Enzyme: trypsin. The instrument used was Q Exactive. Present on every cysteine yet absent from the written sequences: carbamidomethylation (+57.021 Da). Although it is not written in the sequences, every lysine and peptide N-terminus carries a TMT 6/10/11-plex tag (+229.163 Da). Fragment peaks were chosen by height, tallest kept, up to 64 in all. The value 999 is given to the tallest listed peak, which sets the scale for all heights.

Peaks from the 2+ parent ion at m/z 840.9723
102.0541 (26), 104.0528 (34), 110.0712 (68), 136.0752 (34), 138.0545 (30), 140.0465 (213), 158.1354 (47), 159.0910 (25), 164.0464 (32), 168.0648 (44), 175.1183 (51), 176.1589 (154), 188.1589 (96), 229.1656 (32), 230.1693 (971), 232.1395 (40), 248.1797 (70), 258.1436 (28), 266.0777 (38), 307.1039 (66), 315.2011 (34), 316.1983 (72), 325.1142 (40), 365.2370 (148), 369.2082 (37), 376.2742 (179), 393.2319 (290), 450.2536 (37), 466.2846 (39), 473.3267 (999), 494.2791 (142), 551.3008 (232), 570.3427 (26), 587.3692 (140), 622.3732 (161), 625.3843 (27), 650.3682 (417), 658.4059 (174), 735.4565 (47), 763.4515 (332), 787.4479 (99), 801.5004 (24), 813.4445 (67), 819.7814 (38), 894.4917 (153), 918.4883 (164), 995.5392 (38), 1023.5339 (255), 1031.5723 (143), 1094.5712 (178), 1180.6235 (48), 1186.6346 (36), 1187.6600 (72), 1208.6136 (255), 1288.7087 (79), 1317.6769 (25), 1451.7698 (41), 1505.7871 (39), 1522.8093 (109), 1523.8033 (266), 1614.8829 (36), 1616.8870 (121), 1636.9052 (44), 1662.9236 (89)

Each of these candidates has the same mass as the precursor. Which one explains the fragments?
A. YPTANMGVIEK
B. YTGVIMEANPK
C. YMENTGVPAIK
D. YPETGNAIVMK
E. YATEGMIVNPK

Final answer: B, YTGVIMEANPK.

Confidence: 99%
Matched peaks:
| m/z | ion |
|---|---|
| 102.0541 | immonium E |
| 104.0528 | immonium M |
| 136.0752 | immonium Y |
| 230.1693 | intact tag |
| 258.1436 | internal TGV |
| 365.2370 | a1 |
| 376.2742 | y1 |
| 393.2319 | b1 |
| 466.2846 | a2 |
| 473.3267 | y2 |
| 494.2791 | b2 |
| 551.3008 | b3 |
| 570.3427 | y3-NH3 |
| 587.3692 | y3 |
| 622.3732 | a4 |
| 650.3682 | b4 |
| 658.4059 | y4 |
| 735.4565 | a5 |
| 763.4515 | b5 |
| 787.4479 | y5 |
| 894.4917 | b6 |
| 918.4883 | y6 |
| 995.5392 | a7 |
| 1023.5339 | b7 |
| 1031.5723 | y7 |
| 1094.5712 | b8 |
| 1180.6235 | a9 |
| 1187.6600 | y9 |
| 1208.6136 | b9 |
| 1288.7087 | y10 |